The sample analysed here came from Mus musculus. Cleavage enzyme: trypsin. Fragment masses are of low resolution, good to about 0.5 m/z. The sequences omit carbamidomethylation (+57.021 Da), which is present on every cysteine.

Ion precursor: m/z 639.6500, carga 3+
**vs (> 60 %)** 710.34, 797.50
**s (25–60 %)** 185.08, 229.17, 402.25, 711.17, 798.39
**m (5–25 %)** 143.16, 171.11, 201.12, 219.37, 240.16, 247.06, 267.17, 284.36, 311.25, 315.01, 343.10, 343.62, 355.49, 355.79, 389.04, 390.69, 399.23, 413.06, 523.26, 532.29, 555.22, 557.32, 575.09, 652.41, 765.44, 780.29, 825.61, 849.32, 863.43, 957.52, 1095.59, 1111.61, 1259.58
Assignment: LAVEVFFGPCSPYQFR
Chance of being right: 0.99
Close rivals: n/a
Mass error: -0.5 ppm | Backbone bonds with an ion: 6 of 15 | Protein: Flavin-containing monooxygenase 3 (Fmo3, P97501) | Location: 457-472 | Neutral mass: 1915.928 Da | Stretches of unproven order: L1-A2, E4-F7, G8-P9, P12-R16
Fragment matches: y5 at 710.34, y6 at 797.50, b2 at 185.08, y5+i at 711.17, y6+i at 798.39, y7 at 957.52, b3 at 284.36, y6²⁺ at 399.23, y5²⁺ at 355.79, y9 at 1111.61